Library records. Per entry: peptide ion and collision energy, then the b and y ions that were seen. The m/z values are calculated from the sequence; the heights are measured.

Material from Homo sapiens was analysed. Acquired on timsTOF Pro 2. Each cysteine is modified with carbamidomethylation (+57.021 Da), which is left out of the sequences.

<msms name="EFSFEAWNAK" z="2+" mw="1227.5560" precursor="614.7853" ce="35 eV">
<mz>218.150 277.118 332.193 364.150 511.219 518.272 589.309 640.261 718.352 865.420 952.452 1099.521</mz>
<intensity>0.205 0.353 0.969 0.281 0.312 0.728 0.723 0.339 1.000 0.612 0.482 0.259</intensity>
<ion>"y2+" "b2+" "y3+" "b3+" "b4+" "y4+" "y5+" "b5+" "y6+" "y7+" "y8+" "y9+"</ion>
</msms>

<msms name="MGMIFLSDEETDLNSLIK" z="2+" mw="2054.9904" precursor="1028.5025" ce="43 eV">
<mz>320.110 373.281 433.194 460.313 574.356 580.262 687.440 693.346 780.378 802.467 895.405 903.515 1024.448 1032.557 1153.490 1161.600 1254.538 1276.627 1363.659 1476.743 1596.692 1623.811</mz>
<intensity>1.000 0.526 0.586 0.733 0.345 0.741 0.698 0.604 0.457 0.474 0.586 0.466 0.405 0.396 0.095 0.172 0.328 0.448 0.526 0.595 0.328 0.259</intensity>
<ion>"b3+" "y3+" "b4+" "y4+" "y5+" "b5+" "y6+" "b6+" "b7+" "y7+" "b8+" "y8+" "b9+" "y9+" "b10+" "y10+" "b11+" "y11+" "y12+" "y13+" "b14+" "y14+"</ion>
</msms>

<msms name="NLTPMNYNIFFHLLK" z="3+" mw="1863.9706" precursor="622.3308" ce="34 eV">
<mz>329.182 373.281 510.340 557.275 657.408 671.318 768.905 804.477 834.381 917.561 1031.604 1194.667 1308.710 1439.750</mz>
<intensity>0.669 1.000 0.669 0.491 0.669 0.491 0.661 0.821 0.375 0.080 0.634 0.223 0.295 0.080</intensity>
<ion>"b3+" "y3+" "y4+" "b5+" "y5+" "b6+" "y12++" "y6+" "b7+" "y7+" "y8+" "y9+" "y10+" "y11+"</ion>
</msms>

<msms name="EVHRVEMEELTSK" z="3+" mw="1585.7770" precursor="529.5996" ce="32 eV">
<mz>448.277 577.319 611.311 679.840 706.362 750.389 837.402 1010.472 1065.513</mz>
<intensity>0.798 0.524 1.000 0.833 0.333 0.119 0.488 0.560 0.607</intensity>
<ion>"y4+" "y5+" "y10++" "y11++" "y6+" "b6+" "y7+" "b8+" "y9+"</ion>
</msms>

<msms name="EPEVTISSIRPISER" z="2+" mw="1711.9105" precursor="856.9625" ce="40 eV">
<mz>556.261 601.330 669.345 757.432 956.494</mz>
<intensity>0.564 0.387 1.000 0.823 0.887</intensity>
<ion>"b5+" "y5+" "b6+" "y6+" "b9+"</ion>
</msms>

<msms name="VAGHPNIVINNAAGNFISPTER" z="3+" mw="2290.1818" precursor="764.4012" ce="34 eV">
<mz>228.134 365.193 451.266 462.246 502.262 508.288 546.278 565.309 576.289 589.294 600.828 689.373 695.839 702.378 721.879 788.441 795.413 849.446 851.955 901.525 963.489 1015.568 1020.511 1091.548 1129.611 1162.585 1200.648 1276.628 1328.707 1442.750</mz>
<intensity>0.277 0.064 0.291 0.140 0.157 0.249 0.157 0.516 0.188 1.000 0.305 0.246 0.126 0.633 0.246 0.412 0.465 0.300 0.241 0.294 0.216 0.162 0.233 0.241 0.140 0.129 0.126 0.162 0.227 0.070</intensity>
<ion>"b3+" "b4+" "b9++" "b5+" "y4+" "b10++" "y10++" "b11++" "b6+" "y5+" "b12++" "b7+" "y13++" "y6+" "b15++" "b8+" "b16++" "y7+" "b17++" "b9+" "y8+" "b10+" "y9+" "y10+" "b11+" "y11+" "b12+" "y12+" "b14+" "b15+"</ion>
</msms>

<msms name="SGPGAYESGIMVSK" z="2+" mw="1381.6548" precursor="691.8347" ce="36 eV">
<mz>464.254 533.235 634.359 662.278 721.391 749.310 806.332 850.434 919.416 1013.497 1050.456 1084.534 1149.525 1238.609</mz>
<intensity>0.605 0.766 0.432 0.333 0.444 0.383 0.642 0.247 0.123 0.123 0.506 1.000 0.296 0.284</intensity>
<ion>"y4+" "b6+" "y6+" "b7+" "y7+" "b8+" "b9+" "y8+" "b10+" "y9+" "b11+" "y10+" "b12+" "y12+"</ion>
</msms>

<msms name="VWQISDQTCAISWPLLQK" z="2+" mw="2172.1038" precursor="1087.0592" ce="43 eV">
<mz>414.214 501.340 527.298 598.392 784.472 871.504 1189.531 1316.703</mz>
<intensity>0.348 0.089 0.133 1.000 0.207 0.422 0.296 0.193</intensity>
<ion>"b3+" "y4+" "b4+" "y5+" "y6+" "y7+" "b10+" "y11+"</ion>
</msms>

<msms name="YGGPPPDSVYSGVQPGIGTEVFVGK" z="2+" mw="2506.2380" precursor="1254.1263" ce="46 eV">
<mz>303.203 684.299 836.451 1103.609 1120.495 1276.584 1404.643</mz>
<intensity>0.899 0.430 0.304 0.912 0.722 1.000 0.570</intensity>
<ion>"y3+" "b7+" "y8+" "y11+" "b11+" "b13+" "b14+"</ion>
</msms>

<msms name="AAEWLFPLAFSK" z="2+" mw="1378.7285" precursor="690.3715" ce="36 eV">
<mz>452.250 662.387 809.456 922.540 1108.619</mz>
<intensity>0.868 0.765 1.000 0.323 0.794</intensity>
<ion>"y4+" "y6+" "y7+" "y8+" "y9+"</ion>
</msms>

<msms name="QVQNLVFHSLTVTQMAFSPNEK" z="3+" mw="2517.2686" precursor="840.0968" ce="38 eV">
<mz>228.134 356.193 470.236 487.251 527.277 574.283 583.819 634.343 682.388 721.352 734.401 792.389 798.431 829.457 899.469 918.951 923.429 966.516 968.485 1016.520 1051.488 1146.078 1152.535 1166.632 1352.651</mz>
<intensity>0.539 0.340 0.582 0.454 0.482 1.000 0.596 0.489 0.142 0.390 0.362 0.277 0.681 0.397 0.461 0.560 0.567 0.064 0.546 0.312 0.262 0.489 0.298 0.404 0.369</intensity>
<ion>"b2+" "b3+" "b4+" "y4+" "b9++" "y5+" "b10++" "b11++" "b6+" "y6+" "b13++" "y7+" "b14++" "b7+" "b16++" "y16++" "y8+" "b8+" "y17++" "b18++" "y9+" "y20++" "y10+" "b10+" "y12+"</ion>
</msms>